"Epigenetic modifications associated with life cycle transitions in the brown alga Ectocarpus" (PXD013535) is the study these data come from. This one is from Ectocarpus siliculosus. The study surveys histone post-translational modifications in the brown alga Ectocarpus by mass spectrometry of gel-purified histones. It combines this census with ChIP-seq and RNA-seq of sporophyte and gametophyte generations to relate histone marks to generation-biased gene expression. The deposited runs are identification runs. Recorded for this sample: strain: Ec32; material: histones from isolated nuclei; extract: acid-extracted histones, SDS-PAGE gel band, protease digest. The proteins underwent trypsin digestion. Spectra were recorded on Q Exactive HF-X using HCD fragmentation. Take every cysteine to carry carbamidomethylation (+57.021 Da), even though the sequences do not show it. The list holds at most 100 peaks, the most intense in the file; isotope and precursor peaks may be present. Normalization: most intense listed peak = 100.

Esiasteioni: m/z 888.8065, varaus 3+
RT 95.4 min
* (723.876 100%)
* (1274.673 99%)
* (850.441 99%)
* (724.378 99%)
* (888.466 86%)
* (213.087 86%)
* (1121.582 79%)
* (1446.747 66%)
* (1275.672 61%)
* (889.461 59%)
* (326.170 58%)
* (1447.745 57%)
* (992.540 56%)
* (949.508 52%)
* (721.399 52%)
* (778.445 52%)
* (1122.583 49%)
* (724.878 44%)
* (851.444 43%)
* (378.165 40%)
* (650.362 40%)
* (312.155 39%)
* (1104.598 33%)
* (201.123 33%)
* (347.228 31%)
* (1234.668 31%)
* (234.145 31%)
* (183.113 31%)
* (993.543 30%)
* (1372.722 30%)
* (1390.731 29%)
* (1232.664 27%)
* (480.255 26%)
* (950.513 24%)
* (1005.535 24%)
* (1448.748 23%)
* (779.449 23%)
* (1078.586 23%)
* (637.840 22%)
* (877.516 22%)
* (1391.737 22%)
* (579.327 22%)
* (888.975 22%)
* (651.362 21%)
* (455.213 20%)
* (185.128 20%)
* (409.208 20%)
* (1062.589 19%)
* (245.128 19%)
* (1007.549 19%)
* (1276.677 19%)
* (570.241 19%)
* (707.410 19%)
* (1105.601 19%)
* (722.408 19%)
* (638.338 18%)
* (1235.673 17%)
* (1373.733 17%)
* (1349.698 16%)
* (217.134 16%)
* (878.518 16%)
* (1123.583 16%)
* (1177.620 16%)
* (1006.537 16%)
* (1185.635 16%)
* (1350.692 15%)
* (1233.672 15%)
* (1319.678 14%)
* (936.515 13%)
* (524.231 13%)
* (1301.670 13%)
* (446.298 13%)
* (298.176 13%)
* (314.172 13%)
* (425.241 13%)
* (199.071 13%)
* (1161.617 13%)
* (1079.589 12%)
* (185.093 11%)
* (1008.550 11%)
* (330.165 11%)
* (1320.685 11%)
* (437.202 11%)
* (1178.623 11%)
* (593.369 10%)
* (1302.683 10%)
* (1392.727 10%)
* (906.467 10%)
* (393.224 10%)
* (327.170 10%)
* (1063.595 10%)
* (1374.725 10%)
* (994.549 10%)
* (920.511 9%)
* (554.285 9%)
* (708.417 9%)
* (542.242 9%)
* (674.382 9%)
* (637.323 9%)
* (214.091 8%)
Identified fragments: 393.224 is y3, 480.255 is y4, 579.327 is y5, 650.362 is y6, 721.399 is y7, 850.441 is y8, 949.508 is y9, 1062.589 is y10, 1177.620 is y11, 1274.673 is y12, 637.840 is y12^2+, 185.128 is b2, 314.172 is b3, 906.467 is b9, 1005.535 is b10, 1104.598 is b11, 1161.617 is b12, 1232.664 is b13, 1390.731 is b15, 1372.722 is b15-H2O, 326.170 is internal PDL, 425.241 is internal PDLV, 554.285 is internal PDLVE, 638.338 is y12^2+ isotope, 651.362 is y6 isotope, 722.408 is y7 isotope, 851.444 is y8 isotope, 950.513 is y9 isotope, 1006.537 is b10 isotope, 1007.549 is b10 2nd isotope, 1008.550 is b10 3rd isotope, 1063.595 is y10 isotope, 1105.601 is b11 isotope, 1178.623 is y11 isotope, 1233.672 is b13 isotope, 1275.672 is y12 isotope, 1276.677 is y12 2nd isotope, 1373.733 is b15-H2O isotope, 1374.725 is b15-H2O 2nd isotope, 1391.737 is b15 isotope
Candidate sequences:
* ALEAGLVDHVVGASAPDLVEAAVSFAR 0.99
Modifications: none | Mass error: +2.2 ppm | Cleavages seen: 17 of 26 | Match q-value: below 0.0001 | Protein: Enoyl-Coenzyme A hydratase/3-hydroxyacyl Coenzyme A dehydrogenase (Esi_0063_0042, D7G579) | Residues: 165-191 | Measured neutral mass: 2663.398 Da | Order taken from the database: A1-L2, A4-H9, S14-A15, F25-R27
Likely interfering peptide: LSEPDIEDVANFVLSK/2 at m/z 888.46, with 201.123 is b2, 234.145 is y2, 330.165 is b3, 347.228 is y3, 446.298 is y4, 542.242 is b5, 593.369 is y5, 707.410 is y6, 778.445 is y7, 877.516 is y8, 992.540 is y9, 1121.582 is y10, 1234.668 is y11, 1349.698 is y12, 1446.747 is y13